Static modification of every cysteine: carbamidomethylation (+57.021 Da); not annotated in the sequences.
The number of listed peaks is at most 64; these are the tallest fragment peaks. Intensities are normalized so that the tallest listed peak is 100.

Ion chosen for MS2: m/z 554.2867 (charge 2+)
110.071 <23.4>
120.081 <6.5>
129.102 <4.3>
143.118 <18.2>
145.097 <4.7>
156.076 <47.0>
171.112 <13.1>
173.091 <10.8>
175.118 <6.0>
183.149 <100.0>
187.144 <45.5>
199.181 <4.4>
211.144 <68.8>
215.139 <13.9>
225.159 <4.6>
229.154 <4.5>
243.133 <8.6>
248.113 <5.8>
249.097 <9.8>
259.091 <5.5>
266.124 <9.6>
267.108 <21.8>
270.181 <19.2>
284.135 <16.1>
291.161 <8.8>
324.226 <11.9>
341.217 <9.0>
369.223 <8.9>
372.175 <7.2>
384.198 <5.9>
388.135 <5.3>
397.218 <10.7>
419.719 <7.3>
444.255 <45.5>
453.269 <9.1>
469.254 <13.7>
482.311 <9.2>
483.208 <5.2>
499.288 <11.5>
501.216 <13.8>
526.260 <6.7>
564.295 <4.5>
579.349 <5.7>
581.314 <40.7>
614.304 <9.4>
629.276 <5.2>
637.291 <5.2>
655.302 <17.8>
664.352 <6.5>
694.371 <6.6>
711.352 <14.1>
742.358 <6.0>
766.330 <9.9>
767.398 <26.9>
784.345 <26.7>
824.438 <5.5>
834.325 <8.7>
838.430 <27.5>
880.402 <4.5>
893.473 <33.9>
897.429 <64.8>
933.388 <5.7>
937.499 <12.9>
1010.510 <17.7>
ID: PLLEEEIQH 99%
Modifications: none; Elemental formula: C49H78N12O17; Calculated mass: 1106.5608 Da; Intensity explained: 53%; Bond coverage: 8 of 8; Protein match: Bombesin receptor-activated protein C6orf89 (C6orf89, Q6UWU4); Protein positions: 189-197; Protein's organism: Homo sapiens; Neutral mass: 1106.559 Da; Order not shown by the fragments: none
Fragment ions: 183.149 is a(2); 211.144 is b(2); 897.429 is y(7); 156.076 is y(1); 784.345 is y(6); 110.071 is immonium H; 267.108 is y(2)-NH3; 655.302 is y(5); 1010.510 is y(8); 284.135 is y(2); 711.352 is b(6); 215.139 is internal-LE-CO; 501.216 is internal-LEEE; 324.226 is b(3); 397.218 is y(3); 766.330 is y(6)-H2O; 266.124 is y(2)-H2O; 453.269 is b(4); 243.133 is internal-LE; 372.175 is internal-LEE; 526.260 is y(4); 259.091 is internal-EE; 824.438 is b(7); 388.135 is internal-EEE; 637.291 is y(5)-H2O; 880.402 is y(7)-NH3

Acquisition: The sample material stems from Homo sapiens. Spectra were acquired by HCD fragmentation.